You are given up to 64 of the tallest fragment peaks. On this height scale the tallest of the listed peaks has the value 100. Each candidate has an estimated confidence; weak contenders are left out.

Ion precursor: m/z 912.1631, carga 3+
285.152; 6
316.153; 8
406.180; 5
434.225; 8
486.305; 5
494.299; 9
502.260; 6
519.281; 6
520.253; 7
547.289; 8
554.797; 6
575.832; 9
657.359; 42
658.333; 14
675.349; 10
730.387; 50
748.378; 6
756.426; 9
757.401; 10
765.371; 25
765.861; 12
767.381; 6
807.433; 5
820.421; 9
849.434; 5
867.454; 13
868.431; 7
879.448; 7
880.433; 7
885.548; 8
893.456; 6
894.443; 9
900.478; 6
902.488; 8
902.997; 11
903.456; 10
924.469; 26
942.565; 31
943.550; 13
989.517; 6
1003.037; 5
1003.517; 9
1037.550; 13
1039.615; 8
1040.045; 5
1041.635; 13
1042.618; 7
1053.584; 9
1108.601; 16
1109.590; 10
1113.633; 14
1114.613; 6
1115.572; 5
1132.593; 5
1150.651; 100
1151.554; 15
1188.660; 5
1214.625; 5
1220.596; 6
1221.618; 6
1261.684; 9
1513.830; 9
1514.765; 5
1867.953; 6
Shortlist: no confident match

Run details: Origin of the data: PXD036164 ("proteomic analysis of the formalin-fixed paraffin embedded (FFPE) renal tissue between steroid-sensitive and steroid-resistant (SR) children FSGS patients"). Biological source: Homo sapiens. Pediatric focal segmental glomerulosclerosis patients were compared by steroid response to find proteins and pathways linked to steroid resistance. Formalin-fixed paraffin-embedded renal biopsies from steroid-sensitive and steroid-resistant patients were profiled by label-free LC-MS/MS proteomics. The sample: material: kidney biopsy, formalin-fixed paraffin-embedded; clinical group: focal segmental glomerulosclerosis (children). Digestion protease: trypsin. Precursors were fragmented using HCD; instrument: Q Exactive HF.